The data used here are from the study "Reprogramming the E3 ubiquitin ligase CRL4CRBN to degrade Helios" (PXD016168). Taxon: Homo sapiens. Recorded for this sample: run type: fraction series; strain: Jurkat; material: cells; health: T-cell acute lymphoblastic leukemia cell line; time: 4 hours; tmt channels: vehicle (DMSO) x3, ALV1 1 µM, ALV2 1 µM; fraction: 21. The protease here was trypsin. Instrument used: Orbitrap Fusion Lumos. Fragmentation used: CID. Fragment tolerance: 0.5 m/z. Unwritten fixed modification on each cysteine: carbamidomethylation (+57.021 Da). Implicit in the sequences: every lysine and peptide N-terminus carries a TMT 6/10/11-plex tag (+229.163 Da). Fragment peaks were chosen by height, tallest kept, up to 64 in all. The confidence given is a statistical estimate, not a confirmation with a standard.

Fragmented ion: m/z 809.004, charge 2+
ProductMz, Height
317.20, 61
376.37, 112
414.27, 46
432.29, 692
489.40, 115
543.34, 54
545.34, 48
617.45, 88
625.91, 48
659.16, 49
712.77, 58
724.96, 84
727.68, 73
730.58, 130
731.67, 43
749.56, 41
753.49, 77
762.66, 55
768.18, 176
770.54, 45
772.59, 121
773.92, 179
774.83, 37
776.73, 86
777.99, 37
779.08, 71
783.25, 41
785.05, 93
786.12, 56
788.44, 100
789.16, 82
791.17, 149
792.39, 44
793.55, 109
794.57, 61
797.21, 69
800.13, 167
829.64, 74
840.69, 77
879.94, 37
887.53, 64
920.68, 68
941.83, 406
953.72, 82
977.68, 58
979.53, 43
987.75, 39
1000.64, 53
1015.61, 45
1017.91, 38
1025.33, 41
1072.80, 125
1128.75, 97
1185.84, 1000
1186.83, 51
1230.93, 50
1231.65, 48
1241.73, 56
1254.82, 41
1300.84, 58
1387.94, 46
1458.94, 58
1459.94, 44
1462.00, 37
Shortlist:
#1 SN[Deamidated]LGSVVLQLK | 0.98
Modified residues: deamidation on N2 | Calculated monoisotopic mass: 1615.9915 Da | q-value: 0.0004 | Source protein: ATP-dependent RNA helicase DHX15 (DHX15, O43143) | Protein positions: 505-515 | Organism: Homo sapiens | Order not fixed by the main ion series: G4-V6
Fragment assignments: 1185.84 (y9); 432.29 (b2); 800.13 (parent-H2O++); 730.58 (y4); 1072.80 (y8); 489.40 (y2); 376.37 (y1); 788.44 (b6); 1128.75 (b9); 617.45 (y3); 829.64 (y5); 887.53 (b7); 317.20 (b1); 1300.84 (y10); 1241.73 (b10); 1000.64 (b8); 1186.83 (y9 M+1); 545.34 (b3); 414.27 (b2-H2O); 770.54 (b6-H2O); 731.67 (y4 M+1)